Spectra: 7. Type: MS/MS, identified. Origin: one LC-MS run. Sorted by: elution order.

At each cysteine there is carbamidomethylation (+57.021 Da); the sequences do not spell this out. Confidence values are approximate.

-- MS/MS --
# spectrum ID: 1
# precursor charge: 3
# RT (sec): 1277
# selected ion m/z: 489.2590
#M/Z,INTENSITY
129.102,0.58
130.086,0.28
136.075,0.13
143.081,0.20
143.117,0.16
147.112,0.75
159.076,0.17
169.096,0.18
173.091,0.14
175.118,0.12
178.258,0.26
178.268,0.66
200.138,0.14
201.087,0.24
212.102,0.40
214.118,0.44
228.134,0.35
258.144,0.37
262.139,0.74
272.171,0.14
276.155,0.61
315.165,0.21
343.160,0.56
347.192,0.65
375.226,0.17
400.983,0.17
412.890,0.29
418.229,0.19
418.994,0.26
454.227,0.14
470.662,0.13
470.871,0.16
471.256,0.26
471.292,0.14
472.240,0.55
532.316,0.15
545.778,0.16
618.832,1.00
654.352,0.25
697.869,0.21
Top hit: ASAPEEQKHDLLK
Chance of being right: 90%
Mods: none
Cleavages seen: 4 of 12
From protein: Protein piccolo (PCLO, A0A8I5NH78)
Location: 1222-1234
Residues the ladder does not order: P4-L12
Peak assignments: [(147.112, "y1"), (618.832, "y10^2"), (412.890, "y10^3"), (654.352, "y11^2"), (697.869, "y12^2"), (159.076, "b2"), (129.102, "y1-18"), (130.086, "y1-17"), (212.102, "b3-18")]

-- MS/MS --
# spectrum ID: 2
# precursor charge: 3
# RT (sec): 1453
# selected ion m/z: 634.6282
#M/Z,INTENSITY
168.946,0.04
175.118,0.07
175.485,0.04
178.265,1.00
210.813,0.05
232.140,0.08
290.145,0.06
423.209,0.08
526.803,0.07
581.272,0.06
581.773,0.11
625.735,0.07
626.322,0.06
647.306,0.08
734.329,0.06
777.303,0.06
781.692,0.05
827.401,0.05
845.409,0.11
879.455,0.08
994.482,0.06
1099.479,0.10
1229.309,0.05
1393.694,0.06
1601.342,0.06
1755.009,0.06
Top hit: ATQQQHDFTPTQTADGR
Chance of being right: 90%
Mods: none
Cleavages seen: 4 of 16
From protein: DNA-dependent protein kinase catalytic subunit (PRKDC, A0A096NQQ5)
Location: 2637-2653
Residues the ladder does not order: A1-T9, P10-T11, Q12-D15
Peak assignments: [(175.118, "y1"), (232.140, "y2"), (647.306, "y6"), (845.409, "y8"), (423.209, "y8^2"), (827.401, "y8-18"), (734.329, "b13-17^2")]

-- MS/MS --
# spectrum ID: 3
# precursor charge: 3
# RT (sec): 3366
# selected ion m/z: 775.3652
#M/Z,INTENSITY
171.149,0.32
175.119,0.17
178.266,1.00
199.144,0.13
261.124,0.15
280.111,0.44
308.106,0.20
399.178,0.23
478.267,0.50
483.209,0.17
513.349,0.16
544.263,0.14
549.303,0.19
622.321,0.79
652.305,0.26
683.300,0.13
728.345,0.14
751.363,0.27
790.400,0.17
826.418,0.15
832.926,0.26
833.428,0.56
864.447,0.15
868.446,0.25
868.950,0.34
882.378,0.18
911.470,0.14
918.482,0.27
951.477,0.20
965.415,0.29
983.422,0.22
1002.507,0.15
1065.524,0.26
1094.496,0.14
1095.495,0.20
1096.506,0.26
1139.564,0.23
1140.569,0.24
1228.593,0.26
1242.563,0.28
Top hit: NHFPGEAETLYNSLEPSYQK
Chance of being right: 90%
Mods: none
Cleavages seen: 9 of 19
From protein: CLIP-associating protein 1 (CLASP2, A0A2I3MS40)
Location: 517-536
Residues the ladder does not order: N1-F3, P4-E8, P16-K20
Peak assignments: [(622.321, "y5"), (751.363, "y6"), (864.447, "y7"), (951.477, "y8"), (1065.524, "y9"), (1228.593, "y10"), (399.178, "b3"), (882.378, "b8"), (983.422, "b9"), (1096.506, "b10"), (965.415, "b9-18"), (483.209, "b9-18^2")]

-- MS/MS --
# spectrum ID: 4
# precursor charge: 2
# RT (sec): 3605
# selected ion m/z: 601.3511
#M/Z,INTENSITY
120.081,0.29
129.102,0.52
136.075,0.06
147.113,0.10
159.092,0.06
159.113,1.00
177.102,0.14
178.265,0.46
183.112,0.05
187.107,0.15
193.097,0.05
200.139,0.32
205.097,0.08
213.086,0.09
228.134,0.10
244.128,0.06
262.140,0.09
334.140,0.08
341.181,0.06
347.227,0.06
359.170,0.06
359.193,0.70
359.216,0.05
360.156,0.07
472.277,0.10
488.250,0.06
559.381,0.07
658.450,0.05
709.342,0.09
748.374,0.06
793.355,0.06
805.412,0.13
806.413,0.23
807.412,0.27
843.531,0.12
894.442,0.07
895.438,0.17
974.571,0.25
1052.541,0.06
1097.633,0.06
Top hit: NLMNAVVLTVK
Chance of being right: 99%
Mods: none
Cleavages seen: 6 of 10
From protein: Catenin alpha-2 (CTNNA2, A0A2I3M703)
Location: 871-881
Residues the ladder does not order: N1-L2, N4-A5, V7-L8, T9-V10
Peak assignments: [(147.113, "y1"), (347.227, "y3"), (559.381, "y5"), (658.450, "y6"), (843.531, "y8"), (974.571, "y9"), (228.134, "b2"), (359.170, "b3"), (129.102, "y1-18"), (200.139, "a2")]

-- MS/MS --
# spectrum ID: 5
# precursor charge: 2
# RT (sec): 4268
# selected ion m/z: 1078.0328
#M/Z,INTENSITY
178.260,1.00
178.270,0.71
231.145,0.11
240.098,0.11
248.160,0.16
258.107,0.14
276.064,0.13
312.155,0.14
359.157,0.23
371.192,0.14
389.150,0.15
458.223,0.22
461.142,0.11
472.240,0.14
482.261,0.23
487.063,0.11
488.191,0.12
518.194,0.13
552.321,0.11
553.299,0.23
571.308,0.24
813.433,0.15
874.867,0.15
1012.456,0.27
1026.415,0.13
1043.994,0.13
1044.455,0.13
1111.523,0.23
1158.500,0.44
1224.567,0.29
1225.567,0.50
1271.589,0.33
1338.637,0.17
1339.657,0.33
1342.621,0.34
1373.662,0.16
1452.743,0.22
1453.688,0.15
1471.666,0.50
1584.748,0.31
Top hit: VTEQLIEAINNGDFEAYTK
Chance of being right: 99%
Mods: none
Cleavages seen: 9 of 18
Residues the ladder does not order: V1-Q4, N11-E15, A16-Y17, T18-K19
Peak assignments: [(248.160, "y2"), (482.261, "y4"), (1044.455, "y9"), (1158.500, "y10"), (1271.589, "y11"), (1342.621, "y12"), (1471.666, "y13"), (1584.748, "y14"), (458.223, "b4"), (571.308, "b5"), (813.433, "b7"), (312.155, "b3-18"), (553.299, "b5-18"), (359.157, "int(TEQ)"), (371.192, "int(EQL)"), (472.240, "int(TEQL)")]

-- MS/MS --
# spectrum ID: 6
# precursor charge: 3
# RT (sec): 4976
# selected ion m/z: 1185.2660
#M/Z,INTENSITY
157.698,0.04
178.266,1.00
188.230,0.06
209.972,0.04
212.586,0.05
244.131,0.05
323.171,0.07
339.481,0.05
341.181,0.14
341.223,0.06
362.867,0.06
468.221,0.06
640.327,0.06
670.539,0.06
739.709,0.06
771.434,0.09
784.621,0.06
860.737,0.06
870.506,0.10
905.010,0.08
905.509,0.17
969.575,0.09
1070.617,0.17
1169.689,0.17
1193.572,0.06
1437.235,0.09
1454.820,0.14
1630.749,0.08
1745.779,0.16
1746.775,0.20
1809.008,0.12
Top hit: [Gln->pyro-Glu]-QQTPDKPSPNMFYIDPEKGDIVTVVSPALLDR
Chance of being right: 90%
Mods: cyclisation to pyroglutamate on the N-terminus
Cleavages seen: 9 of 31
From protein: Cadherin-13 (CDH13, A0A2I3MEP1)
Location: 335-366
Residues the ladder does not order: Q1-K6, P7-I14, P16-K18, G19-I21, S26-R32
Peak assignments: [(771.434, "y7"), (870.506, "y8"), (969.575, "y9"), (1070.617, "y10"), (1169.689, "y11"), (1454.820, "y14"), (1809.008, "y17"), (905.010, "y17^2"), (1437.235, "y26^2"), (1630.749, "b14"), (1745.779, "b15"), (341.181, "int(PDK)"), (640.327, "int(PEKGDI)"), (905.509, "y17^2+i"), (1746.775, "b15+i")]

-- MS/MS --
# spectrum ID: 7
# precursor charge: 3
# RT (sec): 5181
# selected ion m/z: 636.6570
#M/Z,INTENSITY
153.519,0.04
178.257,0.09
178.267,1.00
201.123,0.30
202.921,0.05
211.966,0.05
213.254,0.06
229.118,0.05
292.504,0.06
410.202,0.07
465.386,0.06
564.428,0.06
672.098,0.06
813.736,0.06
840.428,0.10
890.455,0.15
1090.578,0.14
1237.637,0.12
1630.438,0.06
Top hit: DLVDDIFTVTEDEIKR
Chance of being right: 90%
Mods: none
Cleavages seen: 4 of 15
From protein: Serine racemase (SRR, A0A096P2C1)
Location: 254-269
Residues the ladder does not order: D1-L2, V3-I6, T8-V9, T10-R16
Peak assignments: [(890.455, "y7"), (1090.578, "y9"), (1237.637, "y10"), (840.428, "y14^2"), (229.118, "b2"), (201.123, "a2")]

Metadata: Baboons were injected in the striatum with small or large alpha-synuclein proteopathic seeds purified from Parkinson's disease brains to study prion-like spreading in primates. Proteomics of the putamen (local) and entorhinal cortex (distant) was performed to assess temporal and spatial responses to seed injection. Recorded for this sample: organism: Papio (baboon). Enzyme used for proteolysis: trypsin. How were the spectra acquired? On Orbitrap Fusion Lumos, using HCD.